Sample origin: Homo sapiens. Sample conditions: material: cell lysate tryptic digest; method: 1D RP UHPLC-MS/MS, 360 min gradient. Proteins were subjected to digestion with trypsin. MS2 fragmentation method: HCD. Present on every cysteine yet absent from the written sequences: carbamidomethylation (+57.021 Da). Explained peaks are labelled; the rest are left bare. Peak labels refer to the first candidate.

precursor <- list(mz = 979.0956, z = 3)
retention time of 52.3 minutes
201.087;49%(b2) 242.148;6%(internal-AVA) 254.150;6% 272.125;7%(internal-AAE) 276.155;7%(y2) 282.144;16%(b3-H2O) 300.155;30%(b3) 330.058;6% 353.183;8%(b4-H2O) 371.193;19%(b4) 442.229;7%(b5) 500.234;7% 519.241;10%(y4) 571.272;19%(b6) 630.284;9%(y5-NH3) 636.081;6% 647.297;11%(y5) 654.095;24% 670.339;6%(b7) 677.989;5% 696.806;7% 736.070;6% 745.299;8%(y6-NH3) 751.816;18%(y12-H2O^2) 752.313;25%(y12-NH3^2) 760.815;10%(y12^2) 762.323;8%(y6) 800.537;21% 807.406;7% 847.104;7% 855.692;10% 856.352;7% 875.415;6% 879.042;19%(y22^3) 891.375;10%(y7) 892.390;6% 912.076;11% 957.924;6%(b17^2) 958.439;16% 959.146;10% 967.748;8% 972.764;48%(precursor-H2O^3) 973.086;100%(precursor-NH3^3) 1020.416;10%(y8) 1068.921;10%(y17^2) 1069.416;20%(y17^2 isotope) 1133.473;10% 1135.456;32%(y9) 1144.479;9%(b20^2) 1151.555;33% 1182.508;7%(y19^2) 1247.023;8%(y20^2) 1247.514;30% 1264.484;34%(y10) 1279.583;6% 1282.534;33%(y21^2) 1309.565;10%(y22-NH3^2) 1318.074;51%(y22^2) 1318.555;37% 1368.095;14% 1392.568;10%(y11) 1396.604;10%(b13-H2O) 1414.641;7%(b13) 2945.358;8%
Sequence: EAVAAEVKNEEEDQKEDEEDQNEEK picked at isotope +1 (0.90)
Modified residues: none; Calculated monoisotopic mass: 2933.2534 Da; Order not fixed by the main ion series: E1-A2, N9-D13, N22-E23, E24-K25